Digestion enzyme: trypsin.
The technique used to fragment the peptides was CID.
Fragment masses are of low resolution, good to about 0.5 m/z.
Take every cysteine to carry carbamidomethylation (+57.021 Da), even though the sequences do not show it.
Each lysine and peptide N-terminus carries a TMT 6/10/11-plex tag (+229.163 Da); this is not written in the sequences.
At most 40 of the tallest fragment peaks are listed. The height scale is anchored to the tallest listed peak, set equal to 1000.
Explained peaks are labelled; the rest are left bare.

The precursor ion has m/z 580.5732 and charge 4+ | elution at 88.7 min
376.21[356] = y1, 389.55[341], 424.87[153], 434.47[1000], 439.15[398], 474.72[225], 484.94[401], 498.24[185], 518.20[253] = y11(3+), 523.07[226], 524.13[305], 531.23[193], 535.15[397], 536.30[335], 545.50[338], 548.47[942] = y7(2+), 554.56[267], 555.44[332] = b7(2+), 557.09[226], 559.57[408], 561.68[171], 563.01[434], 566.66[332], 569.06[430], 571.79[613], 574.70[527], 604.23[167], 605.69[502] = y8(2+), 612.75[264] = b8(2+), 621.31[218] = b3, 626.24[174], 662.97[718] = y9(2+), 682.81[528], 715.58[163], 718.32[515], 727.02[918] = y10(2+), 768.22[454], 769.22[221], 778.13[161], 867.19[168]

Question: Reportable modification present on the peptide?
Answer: The answer is no.

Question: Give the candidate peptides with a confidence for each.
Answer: MLFFVQNDPPHQLFK, probability 99%

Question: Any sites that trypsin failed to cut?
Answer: None present.

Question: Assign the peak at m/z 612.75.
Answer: The identity of the m/z 612.75 peak is b8(2+): the first 8 residues (MLFFVQND), charge 2+.

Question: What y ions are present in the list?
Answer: y1, y7, y8, y9, y10 and y11.